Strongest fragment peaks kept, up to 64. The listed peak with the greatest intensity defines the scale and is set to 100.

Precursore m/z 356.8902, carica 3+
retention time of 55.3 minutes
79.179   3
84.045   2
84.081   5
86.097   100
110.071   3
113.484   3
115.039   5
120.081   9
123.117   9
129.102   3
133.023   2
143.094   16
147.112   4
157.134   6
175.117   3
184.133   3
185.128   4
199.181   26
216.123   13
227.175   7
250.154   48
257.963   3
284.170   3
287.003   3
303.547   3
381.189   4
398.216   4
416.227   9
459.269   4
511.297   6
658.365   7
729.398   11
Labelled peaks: 86.097 -> immonium L/I; 199.181 -> a(2); 729.398 -> y(6); 120.081 -> immonium F; 227.175 -> b(2); 658.365 -> y(5); 157.134 -> int. IA-CO; 511.297 -> y(4); 84.081 -> immonium K-NH3; 147.112 -> y(1); 185.128 -> int. IA; 398.216 -> y(3); 381.189 -> y(3)-NH3; 110.071 -> immonium H; 129.102 -> y(1)-H2O; 284.170 -> y(2)
Call: ILIAFINHK
Confidence: 0.99
Lower-ranked matches: -
Modifications: none; Monoisotopic mass: 1067.6492 Da; Precursor error: -0.4 ppm; Intensity explained: 61%; Bonds covered: 7 of 8; Protein's organism: Bos taurus; Order not fixed by the main ion series: none

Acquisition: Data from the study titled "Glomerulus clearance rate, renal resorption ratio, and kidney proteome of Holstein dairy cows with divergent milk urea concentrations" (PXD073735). The origin of the sample is Bos taurus. Experimental condition: strain: German Holstein; material: kidney cortex and medulla; medium: total mixed ration, 15% crude protein. Peptides were produced with trypsin as the protease. Instrument of acquisition: Q Exactive HF.